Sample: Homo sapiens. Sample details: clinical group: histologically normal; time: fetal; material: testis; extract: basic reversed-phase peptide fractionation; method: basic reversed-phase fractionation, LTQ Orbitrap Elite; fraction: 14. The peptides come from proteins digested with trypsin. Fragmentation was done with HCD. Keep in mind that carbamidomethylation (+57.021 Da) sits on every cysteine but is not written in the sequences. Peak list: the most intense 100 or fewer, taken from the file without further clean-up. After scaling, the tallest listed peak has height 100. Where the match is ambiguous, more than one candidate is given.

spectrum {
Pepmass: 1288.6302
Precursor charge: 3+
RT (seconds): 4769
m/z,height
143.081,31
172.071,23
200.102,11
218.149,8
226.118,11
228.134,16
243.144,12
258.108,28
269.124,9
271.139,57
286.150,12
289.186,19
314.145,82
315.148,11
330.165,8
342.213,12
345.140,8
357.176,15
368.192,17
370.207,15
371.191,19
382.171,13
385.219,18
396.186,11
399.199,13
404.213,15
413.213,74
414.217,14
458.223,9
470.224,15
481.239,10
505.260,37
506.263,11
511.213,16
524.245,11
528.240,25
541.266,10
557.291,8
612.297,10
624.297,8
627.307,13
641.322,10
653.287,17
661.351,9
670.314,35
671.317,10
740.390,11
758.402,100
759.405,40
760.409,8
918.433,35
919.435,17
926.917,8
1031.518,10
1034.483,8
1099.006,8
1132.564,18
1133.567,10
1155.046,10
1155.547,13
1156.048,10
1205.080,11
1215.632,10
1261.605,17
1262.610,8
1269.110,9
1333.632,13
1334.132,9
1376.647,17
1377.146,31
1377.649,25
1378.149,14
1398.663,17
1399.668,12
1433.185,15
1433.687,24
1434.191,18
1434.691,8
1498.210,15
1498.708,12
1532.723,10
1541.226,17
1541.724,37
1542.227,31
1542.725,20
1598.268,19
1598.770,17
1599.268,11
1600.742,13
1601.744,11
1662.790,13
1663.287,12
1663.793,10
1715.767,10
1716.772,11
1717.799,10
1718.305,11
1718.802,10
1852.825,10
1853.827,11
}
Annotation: {"218.149": "y2", "289.186": "y3", "404.213": "y4", "505.260": "y5", "661.351": "y7", "758.402": "y8", "918.433": "y9", "1031.518": "y10", "1132.564": "y11", "1261.605": "y12", "1398.663": "y13", "1600.742": "y15", "1715.767": "y16", "1852.825": "y17", "926.917": "y17++", "1155.046": "y21++", "1376.647": "y25++", "1433.185": "y26++", "1541.226": "y28++", "143.081": "b1", "200.102": "b2", "314.145": "b3", "413.213": "b4", "541.266": "b5", "670.314": "b6", "740.390": "y8-H2O", "371.191": "y8-NH3++", "1532.723": "y28-NH3++", "1717.799": "y31-NH3++", "396.186": "b4-NH3", "524.245": "b5-NH3", "653.287": "b6-NH3", "286.150": "a3", "385.219": "a4", "172.071": "internal-GN", "228.134": "internal-VQ", "258.108": "internal-QE", "271.139": "internal-GNV", "330.165": "internal-ELS", "345.140": "internal-SEQ", "357.176": "internal-VQE", "399.199": "internal-GNVQ", "458.223": "internal-QELS", "470.224": "internal-PGVTD", "481.239": "internal-ETLH", "315.148": "b3 iso1", "414.217": "b4 iso1", "506.263": "y5 iso1", "671.317": "b6 iso1", "759.405": "y8 iso1", "760.409": "y8 iso2", "919.435": "y9 iso1", "1133.567": "y11 iso1", "1155.547": "y21++ iso1", "1156.048": "y21++ iso2", "1262.610": "y12 iso1", "1377.146": "y25++ iso1", "1377.649": "y25++ iso2", "1378.149": "y25++ iso3", "1399.668": "y13 iso1", "1433.687": "y26++ iso1", "1434.191": "y26++ iso2", "1434.691": "y26++ iso3", "1541.724": "y28++ iso1", "1542.227": "y28++ iso2", "1542.725": "y28++ iso3", "1601.744": "y15 iso1", "1716.772": "y16 iso1", "1718.305": "y31-NH3++ iso1", "1718.802": "y31-NH3++ iso2", "1853.827": "y17 iso1"}
Candidate: [Carbamyl]-VGNVQELSELSEQVLETLHDAMHETLCPGVTDAAK
Certainty: very likely, 90%
Molecular formula: C162H263N45O60S2
Monoisotopic mass: 3862.8353 Da
Error: +8.6 ppm
Neutral mass: 3862.869 Da